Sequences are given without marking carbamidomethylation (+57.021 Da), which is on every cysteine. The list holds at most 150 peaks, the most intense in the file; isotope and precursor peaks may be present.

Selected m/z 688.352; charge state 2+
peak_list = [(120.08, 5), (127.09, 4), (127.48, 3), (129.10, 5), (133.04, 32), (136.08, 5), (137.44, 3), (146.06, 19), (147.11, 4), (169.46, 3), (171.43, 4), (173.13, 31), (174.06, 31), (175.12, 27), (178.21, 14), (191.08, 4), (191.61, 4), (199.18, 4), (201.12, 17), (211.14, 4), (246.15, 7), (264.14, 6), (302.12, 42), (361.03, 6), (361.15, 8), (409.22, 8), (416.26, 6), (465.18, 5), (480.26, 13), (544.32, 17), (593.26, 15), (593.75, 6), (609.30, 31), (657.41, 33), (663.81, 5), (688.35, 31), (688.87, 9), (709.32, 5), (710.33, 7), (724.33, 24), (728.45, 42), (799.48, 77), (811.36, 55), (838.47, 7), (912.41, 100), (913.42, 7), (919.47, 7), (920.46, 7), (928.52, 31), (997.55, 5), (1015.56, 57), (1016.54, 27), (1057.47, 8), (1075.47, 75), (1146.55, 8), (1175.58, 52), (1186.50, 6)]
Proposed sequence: SLCSEAALQQIR, probability 0.99
PTMs: only the fixed ones; Explained intensity: 43%; Backbone bonds with an ion: 9 of 11; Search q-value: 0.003; Neutral mass: 1374.689 Da
Ions assigned:
133.04 immonium C(cam)
173.13 a2
175.12 y1
201.12 b2
361.15 b3
416.26 y3
544.32 y4
657.41 y5
688.35 parent++
728.45 y6
799.48 y7
928.52 y8
997.55 y9-H2O
1015.56 y9
1175.58 y10

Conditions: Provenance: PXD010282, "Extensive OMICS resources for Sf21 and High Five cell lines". Organisms in this study: Spodoptera frugiperda and Trichoplusia ni. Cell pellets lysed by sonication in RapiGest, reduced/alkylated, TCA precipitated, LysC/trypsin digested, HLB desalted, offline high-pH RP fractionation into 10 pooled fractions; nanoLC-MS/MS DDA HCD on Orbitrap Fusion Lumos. Sample details: strain: High Five; material: cells; extract: tryptic peptides, high pH reversed-phase prefractionated; method: MaxQuant Andromeda peak list, HCD FTMS. The digesting enzyme was trypsin. Multiply charged fragments may be listed at their singly charged m/z, since the data were charge-deconvoluted.